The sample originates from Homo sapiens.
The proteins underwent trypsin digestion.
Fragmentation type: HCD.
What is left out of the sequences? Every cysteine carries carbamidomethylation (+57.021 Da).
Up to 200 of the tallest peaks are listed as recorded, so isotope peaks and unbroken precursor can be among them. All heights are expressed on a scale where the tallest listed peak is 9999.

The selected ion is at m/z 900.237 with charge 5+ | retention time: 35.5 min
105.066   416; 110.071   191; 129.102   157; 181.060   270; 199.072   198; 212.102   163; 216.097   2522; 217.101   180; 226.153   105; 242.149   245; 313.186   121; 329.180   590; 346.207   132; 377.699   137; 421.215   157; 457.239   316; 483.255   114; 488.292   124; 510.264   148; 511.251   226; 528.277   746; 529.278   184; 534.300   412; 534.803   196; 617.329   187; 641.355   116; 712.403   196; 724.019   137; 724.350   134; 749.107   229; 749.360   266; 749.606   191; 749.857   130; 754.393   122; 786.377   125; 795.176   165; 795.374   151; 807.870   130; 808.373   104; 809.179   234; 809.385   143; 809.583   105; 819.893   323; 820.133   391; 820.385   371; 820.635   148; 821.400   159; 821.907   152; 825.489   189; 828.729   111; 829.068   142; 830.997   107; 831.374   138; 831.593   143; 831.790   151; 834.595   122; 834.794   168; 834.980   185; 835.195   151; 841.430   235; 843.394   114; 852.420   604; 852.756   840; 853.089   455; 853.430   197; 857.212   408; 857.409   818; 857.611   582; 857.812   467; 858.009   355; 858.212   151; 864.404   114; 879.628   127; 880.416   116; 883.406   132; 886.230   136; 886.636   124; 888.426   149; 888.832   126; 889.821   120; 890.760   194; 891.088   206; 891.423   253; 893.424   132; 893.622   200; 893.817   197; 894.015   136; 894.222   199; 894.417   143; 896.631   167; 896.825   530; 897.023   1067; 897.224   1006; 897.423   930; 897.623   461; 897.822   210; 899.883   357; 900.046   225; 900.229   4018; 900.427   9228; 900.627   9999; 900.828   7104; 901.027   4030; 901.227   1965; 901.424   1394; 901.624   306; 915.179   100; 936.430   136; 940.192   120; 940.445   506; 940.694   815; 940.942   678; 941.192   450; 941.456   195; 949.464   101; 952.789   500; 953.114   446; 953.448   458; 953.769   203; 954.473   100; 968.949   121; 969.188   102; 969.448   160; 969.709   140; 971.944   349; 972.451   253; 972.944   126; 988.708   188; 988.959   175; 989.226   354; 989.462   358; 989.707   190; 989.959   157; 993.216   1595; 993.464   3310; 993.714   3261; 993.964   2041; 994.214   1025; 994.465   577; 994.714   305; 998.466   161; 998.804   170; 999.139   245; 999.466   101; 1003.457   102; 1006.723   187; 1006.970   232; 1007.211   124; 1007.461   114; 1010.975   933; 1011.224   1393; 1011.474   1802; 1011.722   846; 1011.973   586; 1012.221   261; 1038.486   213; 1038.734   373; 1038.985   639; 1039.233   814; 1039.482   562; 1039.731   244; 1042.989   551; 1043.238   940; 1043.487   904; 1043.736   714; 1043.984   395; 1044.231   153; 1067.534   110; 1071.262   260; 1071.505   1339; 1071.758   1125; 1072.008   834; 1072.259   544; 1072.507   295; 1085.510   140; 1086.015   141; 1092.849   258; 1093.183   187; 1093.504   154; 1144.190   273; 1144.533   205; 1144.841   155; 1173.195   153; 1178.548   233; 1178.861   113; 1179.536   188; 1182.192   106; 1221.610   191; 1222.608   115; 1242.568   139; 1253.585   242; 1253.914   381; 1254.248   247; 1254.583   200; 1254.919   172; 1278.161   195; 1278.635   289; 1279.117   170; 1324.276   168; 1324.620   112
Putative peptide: SQIQAPNPKQEPWHGEN[Deamidated]AKGESGQSTNREQDLLSHEQKGR
Chance of being right: 0.45
Other candidates: SQIQAPNPKQEPWHGENAKGESGQSTN[Deamidated]REQDLLSHEQKGR 0.15; SQIQAPNPKQEPWHGENAKGESGQSTNREQ[Deamidated]DLLSHEQKGR 0.10; SQIQAPNPKQEPWHGENAKGESGQ[Deamidated]STNREQDLLSHEQKGR 0.10
Neutral mass: 4496.149 Da
Marked peaks for the leading candidate: 110.071 immonium H, 199.072 b2-NH3, 216.097 b2, 217.101 b2+i, 313.186 internal IQA, 329.180 b3, 377.699 y6^2, 421.215 y7^2, 457.239 b4, 483.255 internal PKQE, 488.292 y4, 510.264 b5-H2O, 511.251 b5-NH3, 528.277 b5, 529.278 b5+i, 534.300 y9^2, 534.803 y9^2+i, 617.329 y5, 724.019 y19^3, 724.350 y19^3+i, 754.393 y6, 821.400 b14^2, 821.907 b14^2+i, 828.729 y22^3, 829.068 y22^3+i, 834.595 y37^5, 834.794 y37^5+i, 841.430 y7, 852.420 y23^3, 852.756 y23^3+i, 853.089 y23^3+2i, 853.430 y23^3+3i, 857.212 y38^5, 857.409 y38^5+i, 857.611 y38^5+2i, 857.812 y38^5+3i, 890.760 y24^3, 891.088 y24^3+i, 891.423 y24^3+2i, 896.631 precursor-H2O^5, 896.825 precursor-NH3^5, 897.023 precursor-NH3^5+i, 897.224 precursor-NH3^5+2i, 897.423 precursor-NH3^5+3i, 900.229 precursor^5, 900.427 precursor^5+i, 900.627 precursor^5+2i, 900.828 precursor^5+3i, 940.942 y16-NH3^2, 949.464 y16^2, 952.789 y26^3, 971.944 b17^2, 972.451 b17^2+i, 972.944 b17^2+2i, 998.466 y27^3, 998.804 y27^3+i, 999.139 y27^3+2i, 999.466 y27^3+3i, 1071.505 b19^2, 1072.008 b19^2+i, 1072.507 b19^2+2i, 1085.510 y19^2, 1086.015 y19^2+i, 1092.849 y29^3, 1093.183 y29^3+i, 1144.190 b31^3, 1144.533 b31^3+i, 1178.548 y21^2, 1221.610 b11, 1222.608 b11+i, 1253.585 y33^3, 1253.914 y33^3+i, 1254.248 y33^3+2i, 1254.583 y33^3+3i